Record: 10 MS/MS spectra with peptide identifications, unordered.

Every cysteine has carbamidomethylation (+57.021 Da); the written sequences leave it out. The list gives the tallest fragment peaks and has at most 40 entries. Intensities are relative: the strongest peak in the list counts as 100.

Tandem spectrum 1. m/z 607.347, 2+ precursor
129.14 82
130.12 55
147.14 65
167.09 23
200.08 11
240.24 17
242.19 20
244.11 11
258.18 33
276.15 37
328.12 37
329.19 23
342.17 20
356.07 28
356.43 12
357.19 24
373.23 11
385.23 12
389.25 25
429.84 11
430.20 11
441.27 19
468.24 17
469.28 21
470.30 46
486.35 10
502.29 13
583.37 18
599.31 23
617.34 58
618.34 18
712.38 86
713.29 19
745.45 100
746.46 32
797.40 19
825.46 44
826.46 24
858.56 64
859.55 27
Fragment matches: y1 +K = 147.14; y2 +E = 276.15; y3 +L = 389.25; y4 +I = 502.29; y5 +D = 617.34; y6 +K = 745.45; y6^2 = 373.23; y7 +I = 858.56; y7^2 = 429.84; y8^2 +I = 486.35; b3 +[Gln->pyro-Glu]-QMI = 356.07; b4 +I = 469.28; b6 +KD = 712.38; b7 +I = 825.46; y1-H2O = 129.14; y2-H2O = 258.18; a3 = 328.12; a4 = 441.27; y5 13C = 618.34; b6 13C = 713.29; y6 13C = 746.46; b7 13C = 826.46; y7 13C = 859.55
Proposed peptides:
1. [Gln->pyro-Glu]-QMIIKDILEK [99%]
Modifications: cyclisation to pyroglutamate on the N-terminus | Calculated mass: 1212.6788 Da | Matched intensity: 70% | Bonds covered: 8 of 9

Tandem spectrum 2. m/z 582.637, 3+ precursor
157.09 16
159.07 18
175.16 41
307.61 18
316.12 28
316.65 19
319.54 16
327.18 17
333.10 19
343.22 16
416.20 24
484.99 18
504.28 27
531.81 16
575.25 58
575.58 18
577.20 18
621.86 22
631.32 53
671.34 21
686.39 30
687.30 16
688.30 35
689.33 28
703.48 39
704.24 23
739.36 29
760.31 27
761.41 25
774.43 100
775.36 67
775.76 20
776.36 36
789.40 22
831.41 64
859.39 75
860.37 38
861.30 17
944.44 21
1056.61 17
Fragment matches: y1 +R = 175.16; y4 +ESL = 504.28; y5 +A = 575.25; y6 +Q = 703.48; y7 +A = 774.43; b8 = 859.39; b12^2 = 621.86; b13^2 +E = 686.39; y1-H2O = 157.09; a2 = 159.07; b8 13C = 860.37
Proposed peptides:
1. VSDRGLCAIAQAESLR [90%]
Modifications: only the fixed ones | Calculated mass: 1744.8890 Da | Matched intensity: 38% | Bonds covered: 7 of 15 | Protein match: 40S ribosomal protein S3 (CHLRE_02g102250v5, A0A2K3E2C7) | Residues: 48-63 | Taxon: Chlamydomonas reinhardtii

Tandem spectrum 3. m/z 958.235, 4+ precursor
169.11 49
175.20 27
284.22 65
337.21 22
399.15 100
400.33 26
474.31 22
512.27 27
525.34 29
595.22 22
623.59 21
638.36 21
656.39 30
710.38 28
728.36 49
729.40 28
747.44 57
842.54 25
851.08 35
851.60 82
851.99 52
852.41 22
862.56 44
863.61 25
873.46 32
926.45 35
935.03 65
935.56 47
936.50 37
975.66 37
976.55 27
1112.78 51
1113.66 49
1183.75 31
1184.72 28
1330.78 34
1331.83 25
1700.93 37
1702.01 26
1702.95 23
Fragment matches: y1 +R = 175.20; y7 = 747.44; y8 +D = 862.56; y9 +L = 975.66; y10 +H = 1112.78; y11 +A = 1183.75; y12 +F = 1330.78; y16 = 1700.93; y16^2 = 851.08; y18^2 +PA = 935.03; b9 = 873.46; b7-H2O = 656.39; b5 or y4 = 474.31; y8 13C = 863.61; y9 13C = 976.55; y11 13C = 1184.72; y16 13C = 1702.01
Proposed peptides:
1. DGSITSIQAVYVPADDLTDPAPATTFAHLDATTVLSR [90%]
Modifications: none | Calculated mass: 3828.9058 Da | Matched intensity: 41% | Bonds covered: 10 of 36

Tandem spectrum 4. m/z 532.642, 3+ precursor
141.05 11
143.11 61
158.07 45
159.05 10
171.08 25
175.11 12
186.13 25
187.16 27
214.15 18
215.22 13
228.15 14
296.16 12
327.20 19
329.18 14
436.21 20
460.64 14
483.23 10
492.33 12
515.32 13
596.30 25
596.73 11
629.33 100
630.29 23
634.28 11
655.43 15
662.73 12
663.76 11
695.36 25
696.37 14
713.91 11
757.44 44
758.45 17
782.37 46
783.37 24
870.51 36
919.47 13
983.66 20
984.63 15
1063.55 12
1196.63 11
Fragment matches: y5 = 629.33; y6 +K = 757.44; y7 +I = 870.51; y7^2 = 436.21; y8 +L = 983.66; y8^2 = 492.33; y10 +NV = 1196.63; y11^2 +I = 655.43; b2 +NA = 186.13; b11^2 = 596.73; y4-NH3 = 515.32; b6-NH3 = 596.30; a2 = 158.07; y5 13C = 630.29; y6 13C = 758.45; y8 13C = 984.63
Proposed peptides:
1. NATINVLIKPQQEK [99%]
Modifications: none | Calculated mass: 1594.9043 Da | Matched intensity: 50% | Bonds covered: 8 of 13 | Protein match: DNA-directed RNA polymerase subunit beta'' (rpoC2, Q7PCJ6) | Residues: 1830-1843 | Taxon: Chlamydomonas reinhardtii

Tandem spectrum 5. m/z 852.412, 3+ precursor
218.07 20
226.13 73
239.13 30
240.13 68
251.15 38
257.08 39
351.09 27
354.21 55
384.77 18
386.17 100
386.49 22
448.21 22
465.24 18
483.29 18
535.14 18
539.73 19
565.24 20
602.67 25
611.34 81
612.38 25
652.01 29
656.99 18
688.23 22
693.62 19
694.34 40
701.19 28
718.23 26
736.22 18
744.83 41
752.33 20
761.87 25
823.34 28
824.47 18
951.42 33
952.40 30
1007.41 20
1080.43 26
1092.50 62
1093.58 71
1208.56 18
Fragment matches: y2 +AK = 218.07; y4 +PA = 386.17; y6 +PQ = 611.34; y10 = 1092.50; b2 +HL = 251.15; b5 +GEQ = 565.24; b6 +E = 694.34; b7 +E = 823.34; b8 +Q = 951.42; y6 13C = 612.38; b7 13C = 824.47
Proposed peptides:
1. HLGEQEEQQQQQPQQQPQPAAK [90%]
Modifications: none | Calculated mass: 2554.2160 Da | Matched intensity: 35% | Bonds covered: 9 of 21 | Protein match: Uncharacterized protein (CHLRE_09g405701v5, A0A2K3DF94) | Residues: 453-474 | Taxon: Chlamydomonas reinhardtii

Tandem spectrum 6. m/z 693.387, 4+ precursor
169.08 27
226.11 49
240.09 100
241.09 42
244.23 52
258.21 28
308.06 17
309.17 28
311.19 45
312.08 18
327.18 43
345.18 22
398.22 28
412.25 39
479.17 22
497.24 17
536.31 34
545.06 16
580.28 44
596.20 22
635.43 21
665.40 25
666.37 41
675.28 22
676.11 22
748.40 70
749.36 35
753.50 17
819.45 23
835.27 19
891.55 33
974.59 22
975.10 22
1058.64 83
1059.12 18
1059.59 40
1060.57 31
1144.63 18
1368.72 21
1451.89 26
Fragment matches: y2 +PK = 244.23; y4 +PA = 412.25; y6 +PA = 580.28; y8 +PA = 748.40; y9 +A = 819.45; y12 +PAA = 1058.64; y16 = 1451.89; y21^2 = 974.59; y25^3 = 753.50; b2 +EK = 258.21; b3 +S = 345.18; b13^2 = 596.20; b22^3 = 675.28; b25^2 +PAP = 1144.63; y2-H2O = 226.11; b2-H2O = 240.09; b3-H2O = 327.18; y8 13C = 749.36
Proposed peptides:
1. EKSPAAAPAPAKAEPAPKPAAAPAPAPAPK [90%]
Modifications: none | Calculated mass: 2769.5177 Da | Matched intensity: 55% | Bonds covered: 13 of 29 | Protein match: Rhodanese domain-containing protein (CHLRE_05g247450v5, A0A2K3DS48) | Residues: 808-837 | Taxon: Chlamydomonas reinhardtii

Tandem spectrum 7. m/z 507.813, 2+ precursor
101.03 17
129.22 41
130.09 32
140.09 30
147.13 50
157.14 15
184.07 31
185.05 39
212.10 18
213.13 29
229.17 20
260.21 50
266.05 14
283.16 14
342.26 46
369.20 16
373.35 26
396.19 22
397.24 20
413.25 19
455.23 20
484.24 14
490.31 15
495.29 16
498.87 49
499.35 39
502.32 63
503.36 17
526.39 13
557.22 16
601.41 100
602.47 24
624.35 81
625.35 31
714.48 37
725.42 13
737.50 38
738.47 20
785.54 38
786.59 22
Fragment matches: y1 +K = 147.13; y2 +L = 260.21; y3 +L = 373.35; y4 +E = 502.32; y5 +V = 601.41; y6 +L = 714.48; y7 +A = 785.54; b2-H2O = 212.10; b2-NH3 = 213.13; b3-H2O = 283.16; b4-H2O = 396.19; b5-H2O = 495.29; b6-H2O = 624.35; a1 = 101.03; precursor-H2O^2 = 498.87; y4 13C = 503.36; y5 13C = 602.47; b6-H2O 13C = 625.35; y7 13C = 786.59
Proposed peptides:
1. QTALVELLK [99%]
Modifications: none | Calculated mass: 1013.6121 Da | Matched intensity: 58% | Bonds covered: 7 of 8 | Protein match: Albumin (ALB, P02769) | Residues: 549-557 | Taxon: Bos taurus

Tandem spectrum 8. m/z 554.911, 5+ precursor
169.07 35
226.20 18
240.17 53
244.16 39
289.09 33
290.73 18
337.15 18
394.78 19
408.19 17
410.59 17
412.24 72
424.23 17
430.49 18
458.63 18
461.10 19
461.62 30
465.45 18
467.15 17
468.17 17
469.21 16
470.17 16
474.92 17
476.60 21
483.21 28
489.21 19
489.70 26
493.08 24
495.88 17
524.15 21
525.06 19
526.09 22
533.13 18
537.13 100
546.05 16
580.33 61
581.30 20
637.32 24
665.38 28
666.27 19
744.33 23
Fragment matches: y2 +PK = 244.16; y4 +PA = 412.24; y5 +A = 483.21; y6 +P = 580.33; y6^2 = 290.73; b16^2 = 744.33; y2-H2O = 226.20; b2-H2O = 240.17; b4-H2O = 424.23; b7-H2O = 637.32; y6 13C = 581.30
Proposed peptides:
1. EKSPAAAPAPAKAEPAPKPAAAPAPAPAPK [90%]
Modifications: none | Calculated mass: 2769.5177 Da | Matched intensity: 36% | Bonds covered: 5 of 29 | Protein match: Rhodanese domain-containing protein (CHLRE_05g247450v5, A0A2K3DS48) | Residues: 808-837 | Taxon: Chlamydomonas reinhardtii

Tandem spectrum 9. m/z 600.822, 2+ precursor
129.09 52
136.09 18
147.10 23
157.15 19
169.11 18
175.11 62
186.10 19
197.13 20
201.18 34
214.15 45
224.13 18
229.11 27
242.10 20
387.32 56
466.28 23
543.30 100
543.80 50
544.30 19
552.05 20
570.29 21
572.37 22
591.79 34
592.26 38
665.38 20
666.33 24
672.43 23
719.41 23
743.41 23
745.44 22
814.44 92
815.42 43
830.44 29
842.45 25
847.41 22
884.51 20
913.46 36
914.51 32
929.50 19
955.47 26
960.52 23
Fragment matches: y1 +R = 175.11; y8 = 672.43; y9 +A = 743.41; y10 +A = 814.44; y11 +D = 929.50; b2 +VT = 201.18; b4 +AD = 387.32; b11 = 884.51; b12 +A = 955.47; y1-H2O = 157.15; y2-NH3 = 229.11; precursor-H2O^2 = 592.26; y10 13C = 815.42
Proposed peptides:
1. VTADAAAAAAAAAR [90%]
2. DLAREGGDVIR [5%]
The evidence is split between these peptides.
Modifications: none | Calculated mass: 1199.6258 Da | Matched intensity: 38% | Bonds covered: 8 of 13 | Protein match: CCHC-type domain-containing protein (CHLRE_15g634701v5, A0A2K3CWC5) | Residues: 663-676 | Taxon: Chlamydomonas reinhardtii

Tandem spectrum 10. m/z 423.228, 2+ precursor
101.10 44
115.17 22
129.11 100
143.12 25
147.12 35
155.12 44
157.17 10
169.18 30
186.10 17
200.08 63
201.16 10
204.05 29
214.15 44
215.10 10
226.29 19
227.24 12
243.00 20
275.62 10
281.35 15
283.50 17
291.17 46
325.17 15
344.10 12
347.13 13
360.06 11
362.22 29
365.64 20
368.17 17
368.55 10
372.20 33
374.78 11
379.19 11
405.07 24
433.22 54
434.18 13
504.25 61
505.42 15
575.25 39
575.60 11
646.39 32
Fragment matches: y1 +K = 147.12; y2 +G = 204.05; y3 +S = 291.17; y4 +A = 362.22; y5 +A = 433.22; y6 +A = 504.25; y7 +A = 575.25; y8 +A = 646.39; b2 +AG = 129.11; b3 +A = 200.08; y2-H2O = 186.10; a2 = 101.10; y5 13C = 434.18; y6 13C = 505.42
Proposed peptides:
1. AGAAAAAASGK [99%]
Modifications: none | Calculated mass: 844.4403 Da | Matched intensity: 55% | Bonds covered: 9 of 10 | Protein match: Uncharacterized protein (CHLRE_13g566300v5, A0A2K3CZA9) | Residues: 463-473 | Taxon: Chlamydomonas reinhardtii

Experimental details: Organism: Chlamydomonas reinhardtii. Digest: trypsin. Acquired on Orbitrap Fusion Lumos. Expect fragment mass errors of up to 0.5 m/z.